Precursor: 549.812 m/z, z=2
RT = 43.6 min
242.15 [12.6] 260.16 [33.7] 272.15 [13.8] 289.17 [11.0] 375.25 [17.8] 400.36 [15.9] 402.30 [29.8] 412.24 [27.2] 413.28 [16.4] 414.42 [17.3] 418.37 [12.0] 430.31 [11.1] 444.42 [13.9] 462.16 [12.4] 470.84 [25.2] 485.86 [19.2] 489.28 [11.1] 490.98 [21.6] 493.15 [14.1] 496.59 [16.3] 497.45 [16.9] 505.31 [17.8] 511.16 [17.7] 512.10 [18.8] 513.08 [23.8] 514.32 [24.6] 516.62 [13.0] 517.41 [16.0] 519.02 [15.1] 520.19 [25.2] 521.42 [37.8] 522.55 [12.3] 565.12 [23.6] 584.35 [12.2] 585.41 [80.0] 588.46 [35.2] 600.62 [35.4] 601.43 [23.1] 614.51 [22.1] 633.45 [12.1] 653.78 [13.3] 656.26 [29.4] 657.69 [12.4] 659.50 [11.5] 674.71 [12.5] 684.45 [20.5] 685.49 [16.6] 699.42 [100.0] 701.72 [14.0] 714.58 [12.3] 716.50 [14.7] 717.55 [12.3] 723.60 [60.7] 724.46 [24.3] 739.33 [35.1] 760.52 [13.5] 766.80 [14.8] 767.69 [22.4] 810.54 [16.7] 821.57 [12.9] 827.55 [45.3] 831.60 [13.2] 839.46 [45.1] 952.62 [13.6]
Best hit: TGLQNPIDIK (prob. 0.99)
Matched intensity: 30%
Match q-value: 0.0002
Species: Saccharomyces cerevisiae
Observed mass: 1097.609 Da
Order taken from the database: T1-G2, P6-I7
Peak labels:
- y2, 260.16
- b3, 272.15
- y3, 375.25
- b4, 400.36
- y7²⁺, 414.42
- y8²⁺, 470.84
- b5, 514.32
- y5, 585.41
- y6, 699.42
- y7, 827.55
- b8, 839.46
- b9, 952.62

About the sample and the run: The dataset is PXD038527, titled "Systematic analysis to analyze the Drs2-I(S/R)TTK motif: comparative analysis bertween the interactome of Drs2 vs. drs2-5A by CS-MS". Origin (species): Saccharomyces cerevisiae. The study examines which proteins bind the ISTTK motif in the N-terminal tail of the yeast flippase Drs2. GFP pull-downs after in vivo DSSO crosslinking compare the interactome of Drs2-GFP with that of the drs2-5A-GFP mutant (ISTTK replaced by AAAAA). Conditions of this sample: material: cells; treatment: DSSO crosslinking 2.5 mM; extract: GFP-Trap pull-down. The proteins were cleaved with trypsin. Instrument used: LTQ Orbitrap Velos. Fragmentation used: CID. Low-resolution MS/MS; allow 0.5 m/z on fragment masses.